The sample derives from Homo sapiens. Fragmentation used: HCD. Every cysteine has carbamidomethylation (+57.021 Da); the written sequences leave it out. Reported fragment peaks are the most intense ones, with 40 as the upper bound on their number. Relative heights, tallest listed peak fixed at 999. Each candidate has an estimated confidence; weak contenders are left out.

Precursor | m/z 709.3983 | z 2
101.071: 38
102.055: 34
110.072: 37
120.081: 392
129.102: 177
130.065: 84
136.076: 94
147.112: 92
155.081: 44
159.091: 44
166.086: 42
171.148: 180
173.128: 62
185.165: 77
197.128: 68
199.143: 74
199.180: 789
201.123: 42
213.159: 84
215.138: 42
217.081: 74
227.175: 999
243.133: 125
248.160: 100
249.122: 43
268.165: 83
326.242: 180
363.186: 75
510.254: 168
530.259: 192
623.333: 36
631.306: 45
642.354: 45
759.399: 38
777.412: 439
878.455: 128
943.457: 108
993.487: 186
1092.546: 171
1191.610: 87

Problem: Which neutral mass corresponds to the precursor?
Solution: 1416.782 Da, obtained as 2 × (m/z − 1.00728).

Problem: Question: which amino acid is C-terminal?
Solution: Lysine (K).

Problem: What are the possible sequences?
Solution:
1. LLVVDTPGLFDTK 99%

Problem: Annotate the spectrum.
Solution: 120.081 [imm. F] | 129.102 [y1-H2O] | 147.112 [y1] | 155.081 [int. PG] | 171.148 [int. VV-CO] | 185.165 [int. LV-CO] | 199.143 [int. VV] | 199.180 [a2] | 213.159 [int. LV] | 217.081 [int. DT] | 227.175 [b2] | 248.160 [y2] | 268.165 [int. PGL] | 326.242 [b3] | 363.186 [y3] | 510.254 [y4] | 530.259 [int. PGLFD] | 623.333 [y5] | 631.306 [int. PGLFDT] | 759.399 [y7-H2O] | 777.412 [y7] | 878.455 [y8] | 993.487 [y9] | 1092.546 [y10] | 1191.610 [y11]

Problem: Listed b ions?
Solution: b2 and b3.